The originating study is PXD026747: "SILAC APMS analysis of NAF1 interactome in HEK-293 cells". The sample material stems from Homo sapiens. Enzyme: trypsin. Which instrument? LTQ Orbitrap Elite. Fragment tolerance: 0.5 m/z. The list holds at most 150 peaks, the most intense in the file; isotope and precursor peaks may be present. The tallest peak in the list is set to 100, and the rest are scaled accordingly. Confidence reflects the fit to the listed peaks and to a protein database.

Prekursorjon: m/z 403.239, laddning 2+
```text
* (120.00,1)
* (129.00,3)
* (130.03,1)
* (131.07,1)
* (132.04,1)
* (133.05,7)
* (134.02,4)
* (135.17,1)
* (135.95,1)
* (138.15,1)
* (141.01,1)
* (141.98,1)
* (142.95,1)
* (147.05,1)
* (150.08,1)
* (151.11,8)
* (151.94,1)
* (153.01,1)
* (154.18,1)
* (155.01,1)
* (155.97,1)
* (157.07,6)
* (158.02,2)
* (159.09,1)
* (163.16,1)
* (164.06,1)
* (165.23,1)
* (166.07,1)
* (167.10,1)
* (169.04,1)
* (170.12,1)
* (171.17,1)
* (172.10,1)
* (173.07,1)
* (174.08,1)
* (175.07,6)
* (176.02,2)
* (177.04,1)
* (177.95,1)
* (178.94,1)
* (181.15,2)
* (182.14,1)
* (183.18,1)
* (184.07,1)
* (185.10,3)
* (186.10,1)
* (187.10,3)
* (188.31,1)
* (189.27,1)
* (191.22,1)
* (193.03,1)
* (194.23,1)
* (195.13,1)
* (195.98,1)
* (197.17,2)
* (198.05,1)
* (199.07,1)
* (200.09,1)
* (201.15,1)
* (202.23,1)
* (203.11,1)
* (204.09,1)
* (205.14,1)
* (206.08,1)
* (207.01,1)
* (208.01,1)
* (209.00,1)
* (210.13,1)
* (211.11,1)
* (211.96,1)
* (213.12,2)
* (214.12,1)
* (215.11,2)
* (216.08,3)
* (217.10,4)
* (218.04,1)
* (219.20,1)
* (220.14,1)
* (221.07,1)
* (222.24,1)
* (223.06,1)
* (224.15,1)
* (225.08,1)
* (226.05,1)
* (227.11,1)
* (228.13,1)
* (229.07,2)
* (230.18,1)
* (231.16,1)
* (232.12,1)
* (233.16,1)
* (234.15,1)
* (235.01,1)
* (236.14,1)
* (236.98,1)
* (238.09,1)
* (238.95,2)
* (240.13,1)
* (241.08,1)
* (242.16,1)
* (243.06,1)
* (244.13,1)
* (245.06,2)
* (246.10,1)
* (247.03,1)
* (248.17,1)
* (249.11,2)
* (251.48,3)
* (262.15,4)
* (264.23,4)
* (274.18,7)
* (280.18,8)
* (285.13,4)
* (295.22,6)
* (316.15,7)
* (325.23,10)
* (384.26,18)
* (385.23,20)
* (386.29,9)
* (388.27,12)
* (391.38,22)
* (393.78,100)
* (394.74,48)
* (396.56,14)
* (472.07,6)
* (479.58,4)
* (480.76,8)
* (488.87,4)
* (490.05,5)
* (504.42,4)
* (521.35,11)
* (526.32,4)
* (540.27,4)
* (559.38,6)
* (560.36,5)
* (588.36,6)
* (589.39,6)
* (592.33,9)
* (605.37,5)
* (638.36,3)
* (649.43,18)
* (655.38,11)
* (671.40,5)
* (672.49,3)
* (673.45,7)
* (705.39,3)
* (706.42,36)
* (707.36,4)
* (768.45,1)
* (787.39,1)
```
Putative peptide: VGQQLEK[Label:2H(4)]
Reliability: 0.95
Formula: C34H56[2H]4N10O12; Calculated monoisotopic mass: 804.4643 Da; Backbone bonds with an ion: 5 of 6; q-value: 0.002; Source protein: Sorting nexin-33 (SNX33, Q8WV41); Position in protein: 560-566; Species: Homo sapiens; Order taken from the database: Q4-L5
Ion assignments:
  151.11 y1
  157.07 b2
  262.15 y2-H2O
  280.18 y2
  285.13 b3
  325.23 y5 2+
  385.23 a4
  393.78 parent-H2O 2+
  521.35 y4
  526.32 b5
  638.36 b6-NH3
  649.43 y5
  655.38 b6
  706.42 y6
  707.36 y6 13C